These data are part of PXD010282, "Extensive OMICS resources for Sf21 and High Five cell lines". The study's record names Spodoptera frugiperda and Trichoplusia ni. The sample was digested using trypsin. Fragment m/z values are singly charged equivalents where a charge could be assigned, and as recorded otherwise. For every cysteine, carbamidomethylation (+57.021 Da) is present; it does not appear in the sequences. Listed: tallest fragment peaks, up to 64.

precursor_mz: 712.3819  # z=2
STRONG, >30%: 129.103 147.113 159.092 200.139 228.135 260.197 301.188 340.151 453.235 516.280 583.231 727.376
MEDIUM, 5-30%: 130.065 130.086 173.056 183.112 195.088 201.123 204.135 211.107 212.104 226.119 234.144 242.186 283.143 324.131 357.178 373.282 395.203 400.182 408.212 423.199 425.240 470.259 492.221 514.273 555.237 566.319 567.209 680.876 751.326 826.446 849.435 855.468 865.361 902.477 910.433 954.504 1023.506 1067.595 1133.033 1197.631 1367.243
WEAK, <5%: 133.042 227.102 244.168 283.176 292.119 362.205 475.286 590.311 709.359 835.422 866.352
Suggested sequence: NLELQVHDLQSK
Match confidence: 99%
Calculated mass: 1422.7467 Da
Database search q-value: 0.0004
Protein match: Golgin subfamily A member 2 (LOC113501252, A0A7E5WBU3)
Neutral mass: 1422.749 Da
Labelled peaks: [(129.103, "y1-H2O"), (130.086, "y1-NH3"), (147.113, "y1"), (200.139, "a2"), (211.107, "b2-NH3"), (228.135, "b2"), (234.144, "y2"), (340.151, "b3-NH3"), (357.178, "b3"), (362.205, "y3"), (453.235, "b4-NH3"), (470.259, "b4"), (475.286, "y4"), (590.311, "y5"), (709.359, "y6-H2O"), (727.376, "y6"), (826.446, "y7"), (954.504, "y8"), (1067.595, "y9")]